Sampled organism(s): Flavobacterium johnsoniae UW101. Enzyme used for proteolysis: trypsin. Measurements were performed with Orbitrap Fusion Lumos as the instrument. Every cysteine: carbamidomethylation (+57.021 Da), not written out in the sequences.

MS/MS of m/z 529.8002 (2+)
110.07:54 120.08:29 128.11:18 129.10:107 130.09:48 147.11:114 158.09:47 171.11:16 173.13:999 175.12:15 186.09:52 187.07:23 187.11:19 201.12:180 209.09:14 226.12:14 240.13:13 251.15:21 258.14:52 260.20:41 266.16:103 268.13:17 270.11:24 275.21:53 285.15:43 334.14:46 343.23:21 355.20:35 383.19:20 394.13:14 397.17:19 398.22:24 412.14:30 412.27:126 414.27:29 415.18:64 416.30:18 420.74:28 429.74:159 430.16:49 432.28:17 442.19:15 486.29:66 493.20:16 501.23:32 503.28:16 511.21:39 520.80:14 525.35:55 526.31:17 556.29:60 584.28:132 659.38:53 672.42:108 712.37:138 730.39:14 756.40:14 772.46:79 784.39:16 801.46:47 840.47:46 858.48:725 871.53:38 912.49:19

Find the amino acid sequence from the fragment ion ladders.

Precursor: m/z 529.8002; charge: 2+; neutral mass: 1057.586 Da.

y series from the C-terminal end, starting value H2O + H+ (19.018):
y1 147.11: +128.09 = K
y2 275.21: +128.10 = K
y3 412.27: +137.06 = H
y4 525.35: +113.08 = L/I
y5 672.42: +147.07 = F
y6 801.46: +129.04 = E
y7 858.48: +57.02 = G
From the final y ion to the full peptide (MH+): 200.11 = maybe L/I + S, or T + V; order not shown

The b ions, taken from the N-terminus, build up from a proton (1.007):
b2 201.12: +200.11 = maybe L/I + S, or T + V; order not shown
b3 258.14: +57.02 = G
b ion 784.39: +526.25 = residues left unassigned
b ion 912.49: +128.10 = K
MH+ less water exceeds the last b ion by 128.09, corresponding to K

From these steps alone: <gap 200.11>GEFLHKK. Any L could be I.

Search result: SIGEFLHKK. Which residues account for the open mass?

200.11 Da is SI, whose residues add up to 200.116.
The peptide's calculated mass is 1057.592 Da.

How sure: confident
Ions assigned: [(147.11, "y1"), (275.21, "y2"), (412.27, "y3"), (525.35, "y4"), (672.42, "y5"), (801.46, "y6"), (858.48, "y7"), (429.74, "y7++"), (486.29, "y8++"), (201.12, "b2"), (258.14, "b3"), (784.39, "b7"), (912.49, "b8"), (129.10, "y1-H2O"), (130.09, "y1-NH3"), (840.47, "y7-H2O"), (420.74, "y7-H2O++"), (240.13, "b3-H2O"), (173.13, "a2"), (756.40, "a7"), (520.80, "prec-H2O++"), (171.11, "IG internal"), (187.07, "GE internal"), (251.15, "LH internal"), (266.16, "HK internal"), (334.14, "GEF internal"), (398.22, "FLH internal"), (526.31, "FLHK internal"), (110.07, "H immonium"), (120.08, "F immonium")]